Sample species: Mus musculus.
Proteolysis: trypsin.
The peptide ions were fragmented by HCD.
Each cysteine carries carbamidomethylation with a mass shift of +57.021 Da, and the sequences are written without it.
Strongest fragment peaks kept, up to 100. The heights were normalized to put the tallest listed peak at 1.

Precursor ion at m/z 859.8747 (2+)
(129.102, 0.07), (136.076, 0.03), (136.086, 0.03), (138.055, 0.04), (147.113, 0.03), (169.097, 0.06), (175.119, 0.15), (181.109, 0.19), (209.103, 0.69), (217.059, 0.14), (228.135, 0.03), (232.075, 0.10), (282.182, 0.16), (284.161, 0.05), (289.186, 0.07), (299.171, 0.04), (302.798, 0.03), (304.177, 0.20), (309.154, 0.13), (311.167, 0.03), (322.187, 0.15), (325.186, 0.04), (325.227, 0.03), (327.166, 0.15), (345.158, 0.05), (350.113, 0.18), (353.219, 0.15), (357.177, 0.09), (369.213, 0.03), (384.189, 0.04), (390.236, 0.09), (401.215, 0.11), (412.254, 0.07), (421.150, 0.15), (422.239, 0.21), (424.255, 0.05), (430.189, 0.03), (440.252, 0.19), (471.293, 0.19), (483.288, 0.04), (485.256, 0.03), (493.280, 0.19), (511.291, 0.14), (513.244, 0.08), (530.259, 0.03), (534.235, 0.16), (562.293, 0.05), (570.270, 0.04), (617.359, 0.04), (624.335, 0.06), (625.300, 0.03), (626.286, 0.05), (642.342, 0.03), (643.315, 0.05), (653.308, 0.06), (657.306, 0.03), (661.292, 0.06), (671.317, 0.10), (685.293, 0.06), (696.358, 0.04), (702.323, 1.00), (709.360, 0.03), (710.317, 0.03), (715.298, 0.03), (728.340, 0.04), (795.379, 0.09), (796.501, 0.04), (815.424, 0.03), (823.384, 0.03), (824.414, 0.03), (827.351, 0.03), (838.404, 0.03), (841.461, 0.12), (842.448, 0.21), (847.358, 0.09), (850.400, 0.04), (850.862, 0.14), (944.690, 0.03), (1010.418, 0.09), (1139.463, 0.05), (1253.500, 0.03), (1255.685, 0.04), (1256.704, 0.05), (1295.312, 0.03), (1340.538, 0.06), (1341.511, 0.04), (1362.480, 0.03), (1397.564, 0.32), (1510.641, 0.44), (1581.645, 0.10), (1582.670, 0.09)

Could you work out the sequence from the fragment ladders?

The uncharged mass of the precursor at m/z 859.8747 (2+) is 1717.735 Da.

y ladder, read from the C-terminal end, beginning with water plus a proton (19.018):
y1 175.119: +156.101 = R
y3 401.215: +226.096 = possibly E + P
y4 530.259: +129.044 = E
y5 661.292: +131.033 = M
y(n) 847.358: +186.066 = possibly W, or A + D, or E + G
y(n) 1010.418: +163.060 = Y
y(n) 1139.463: +129.045 = E
y(n) 1253.500: +114.037 = N
y(n) 1340.538: +87.038 = S
y(n) 1397.564: +57.026 = G
y(n) 1510.641: +113.077 = L/I
Remaining mass between the last y ion and MH+: 208.10 = possibly A + H

In the b series, reading runs from the N-terminus and begins at a proton (1.007):
b2 209.103: +208.096 = possibly A + H
b3 322.187: +113.084 = L/I

These steps get as far as <gap 208.096>LGSNEY<gap 186.066>ME<gap 226.096>R, leaving the gaps open. Any L could be I.

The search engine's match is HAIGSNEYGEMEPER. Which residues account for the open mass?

- HA: calculated 208.096, observed 208.096
- GE: calculated 186.064, observed 186.066
- PE: calculated 226.095, observed 226.096
The whole peptide comes to 1717.737 Da, against 1717.735 measured.

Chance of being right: 0.99
Identified fragments:
175.119 → y1+
401.215 → y3+
530.259 → y4+
661.292 → y5+
847.358 → y7+
1010.418 → y8+
1139.463 → y9+
1253.500 → y10+
1340.538 → y11+
1397.564 → y12+
1510.641 → y13+
209.103 → b2+
322.187 → b3+
384.189 → y3-NH3+
304.177 → b3-H2O+
181.109 → a2+
850.862 → precursor-H2O++
136.076 → immonium Y